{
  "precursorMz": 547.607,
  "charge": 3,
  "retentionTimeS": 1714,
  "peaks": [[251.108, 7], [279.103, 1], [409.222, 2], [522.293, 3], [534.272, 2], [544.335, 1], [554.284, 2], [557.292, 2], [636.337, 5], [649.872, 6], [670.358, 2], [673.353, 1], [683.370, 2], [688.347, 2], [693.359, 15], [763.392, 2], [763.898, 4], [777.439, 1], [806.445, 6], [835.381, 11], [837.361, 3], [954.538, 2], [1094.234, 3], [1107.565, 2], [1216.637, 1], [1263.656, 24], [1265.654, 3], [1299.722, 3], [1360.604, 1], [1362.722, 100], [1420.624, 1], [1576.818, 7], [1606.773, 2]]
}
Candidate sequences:
  DYVRPGM(+15.99)IGNIFDK (confidence 0.99)
Monoisotopic mass: 1639.8028 Da; Bond coverage: 9 of 13; Measured neutral mass: 1639.799 Da
Peak identities: y4+ at 522.293; y5+ at 636.337; y6+ at 693.359; y7+ at 806.445; y10+ at 1107.565; y10++ at 554.284; y11+ at 1263.656; y12+ at 1362.722; y13++ at 763.392; b2+ at 279.103; b4+ at 534.272; b6+ at 688.347; b7+ at 835.381; y12-NH3++ at 673.353; a2+ at 251.108

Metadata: The sample material stems from Phytophthora nicotianae. Cleavage enzyme: trypsin. The measurements were made on timsTOF Pro.